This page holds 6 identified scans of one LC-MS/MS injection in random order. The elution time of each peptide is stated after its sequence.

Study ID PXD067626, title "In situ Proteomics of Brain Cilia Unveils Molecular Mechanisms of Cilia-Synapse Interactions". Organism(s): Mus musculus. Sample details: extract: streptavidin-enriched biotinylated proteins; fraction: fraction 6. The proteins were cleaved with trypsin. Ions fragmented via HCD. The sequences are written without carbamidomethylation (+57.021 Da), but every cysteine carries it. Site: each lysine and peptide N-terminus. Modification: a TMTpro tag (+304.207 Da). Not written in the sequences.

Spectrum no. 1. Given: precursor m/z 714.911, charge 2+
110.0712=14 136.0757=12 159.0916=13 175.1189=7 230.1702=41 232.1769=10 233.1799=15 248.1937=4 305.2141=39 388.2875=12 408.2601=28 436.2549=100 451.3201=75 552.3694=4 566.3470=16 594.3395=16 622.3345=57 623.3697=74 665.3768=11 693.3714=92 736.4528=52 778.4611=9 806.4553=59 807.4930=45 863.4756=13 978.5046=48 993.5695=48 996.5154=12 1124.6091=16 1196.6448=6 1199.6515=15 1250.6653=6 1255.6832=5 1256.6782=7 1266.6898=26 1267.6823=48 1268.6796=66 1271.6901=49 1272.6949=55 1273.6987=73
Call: MWALGDK
Conf.: 99%
Peak identities: 159.0916: W immonium | 305.2141: tag ion | 408.2601: a1 | 436.2549: b1 | 451.3201: y1 | 566.3470: y2 | 594.3395: a2 | 622.3345: b2 | 623.3697: y3 | 665.3768: a3 | 693.3714: b3 | 736.4528: y4 | 778.4611: a4 | 806.4553: b4 | 807.4930: y5 | 863.4756: b5 | 978.5046: b6 | 993.5695: y6
tR = 43.7 min

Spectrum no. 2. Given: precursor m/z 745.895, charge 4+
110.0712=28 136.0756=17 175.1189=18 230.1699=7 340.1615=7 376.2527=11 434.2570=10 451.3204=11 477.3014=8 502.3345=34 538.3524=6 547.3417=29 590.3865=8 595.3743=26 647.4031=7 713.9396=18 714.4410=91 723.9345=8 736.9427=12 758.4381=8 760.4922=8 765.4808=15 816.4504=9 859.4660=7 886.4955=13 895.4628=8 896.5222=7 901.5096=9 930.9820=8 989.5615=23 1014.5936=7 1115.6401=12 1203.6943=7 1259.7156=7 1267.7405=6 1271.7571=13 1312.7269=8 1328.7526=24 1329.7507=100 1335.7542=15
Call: EIPGGQYTNLHFQAHSMGLGSK
Conf.: 99%
Peak identities: 110.0712: H immonium | 136.0756: Y immonium | 340.1615: internal PGGQ | 434.2570: b1 | 451.3204: y1 | 538.3524: y2 | 547.3417: b2 | 595.3743: y3 | 758.4381: b5 | 765.4808: y5 | 886.4955: b6 | 895.4628: b13++ | 896.5222: y6 | 930.9820: b14++
tR = 43.3 min

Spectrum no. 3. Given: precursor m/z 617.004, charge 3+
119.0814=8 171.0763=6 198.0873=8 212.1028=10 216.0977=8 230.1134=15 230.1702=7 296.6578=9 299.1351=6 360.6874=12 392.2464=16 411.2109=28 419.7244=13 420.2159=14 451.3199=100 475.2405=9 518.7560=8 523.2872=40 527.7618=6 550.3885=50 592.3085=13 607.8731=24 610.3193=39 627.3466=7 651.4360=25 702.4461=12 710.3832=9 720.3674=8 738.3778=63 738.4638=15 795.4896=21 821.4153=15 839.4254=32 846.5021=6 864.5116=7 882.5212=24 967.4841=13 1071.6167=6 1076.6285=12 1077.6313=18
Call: SMSQTQSGSTVK
Conf.: 99%
Peak identities: 198.0873: internal SQ-H2O | 212.1028: internal QT-H2O | 216.0977: internal SQ | 230.1134: internal QT | 392.2464: b1 | 451.3199: y1 | 523.2872: b2 | 550.3885: y2 | 592.3085: b3-H2O | 610.3193: b3 | 651.4360: y3 | 710.3832: a4 | 720.3674: b4-H2O | 738.3778: b4 | 738.4638: y4 | 795.4896: y5 | 821.4153: b5-H2O | 839.4254: b5 | 864.5116: y6-H2O | 882.5212: y6 | 967.4841: b6
tR = 11.0 min

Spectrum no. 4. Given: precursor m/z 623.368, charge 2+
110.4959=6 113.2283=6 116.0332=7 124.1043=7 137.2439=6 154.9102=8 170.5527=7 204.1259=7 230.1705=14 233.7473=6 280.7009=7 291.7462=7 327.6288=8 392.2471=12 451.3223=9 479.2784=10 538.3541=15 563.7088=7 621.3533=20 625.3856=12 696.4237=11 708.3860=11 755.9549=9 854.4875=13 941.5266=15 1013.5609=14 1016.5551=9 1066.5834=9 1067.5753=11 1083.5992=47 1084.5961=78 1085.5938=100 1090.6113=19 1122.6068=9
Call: SSAASSK
Conf.: 99%
Peak identities: 392.2471: b1 | 451.3223: y1 | 479.2784: b2 | 538.3541: y2 | 621.3533: b4 | 625.3856: y3 | 696.4237: y4 | 708.3860: b5 | 854.4875: y6
tR = 6.2 min

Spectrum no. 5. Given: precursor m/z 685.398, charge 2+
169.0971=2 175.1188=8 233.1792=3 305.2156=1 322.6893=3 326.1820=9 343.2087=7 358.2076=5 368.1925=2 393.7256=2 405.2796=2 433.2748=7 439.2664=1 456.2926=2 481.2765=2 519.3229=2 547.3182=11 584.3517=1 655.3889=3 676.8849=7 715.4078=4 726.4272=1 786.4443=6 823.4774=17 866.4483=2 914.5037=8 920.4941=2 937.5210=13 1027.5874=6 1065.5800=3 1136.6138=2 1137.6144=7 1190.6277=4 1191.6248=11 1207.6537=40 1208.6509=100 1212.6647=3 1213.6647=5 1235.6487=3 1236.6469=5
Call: QNPAAQLPAR
Conf.: 99%
Peak identities: 175.1188: y1 | 305.2156: tag ion | 326.1820: y3-NH3 | 343.2087: y3 | 368.1925: internal PAAQ | 405.2796: a1 | 433.2748: b1 | 439.2664: y4-NH3 | 456.2926: y4 | 481.2765: internal PAAQL | 519.3229: a2 | 547.3182: b2 | 584.3517: y5 | 655.3889: y6 | 676.8849: p-NH3++ | 715.4078: b4 | 726.4272: y7 | 786.4443: b5 | 823.4774: y8 | 914.5037: b6 | 920.4941: y9-NH3 | 937.5210: y9 | 1027.5874: b7
tR = 11.7 min

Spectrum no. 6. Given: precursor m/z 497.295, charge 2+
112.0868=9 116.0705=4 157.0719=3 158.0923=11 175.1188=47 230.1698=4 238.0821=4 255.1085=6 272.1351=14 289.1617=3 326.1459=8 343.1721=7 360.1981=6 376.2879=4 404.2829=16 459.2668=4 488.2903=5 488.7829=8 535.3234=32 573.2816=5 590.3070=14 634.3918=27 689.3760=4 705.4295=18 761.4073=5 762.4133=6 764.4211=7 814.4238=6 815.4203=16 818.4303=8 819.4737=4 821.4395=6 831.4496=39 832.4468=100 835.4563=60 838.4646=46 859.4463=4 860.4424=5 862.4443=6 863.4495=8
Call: VMVAGGR
Conf.: 98%
Peak identities: 112.0868: R-NH3 immonium | 158.0923: y1-NH3 | 175.1188: y1 | 272.1351: y3-NH3 | 289.1617: y3 | 343.1721: y4-NH3 | 360.1981: y4 | 376.2879: a1 | 404.2829: b1 | 459.2668: y5 | 488.2903: p-H2O++ | 488.7829: p-NH3++ | 535.3234: b2 | 573.2816: y6-NH3 | 590.3070: y6 | 634.3918: b3 | 705.4295: b4 | 819.4737: b6
tR = 9.0 min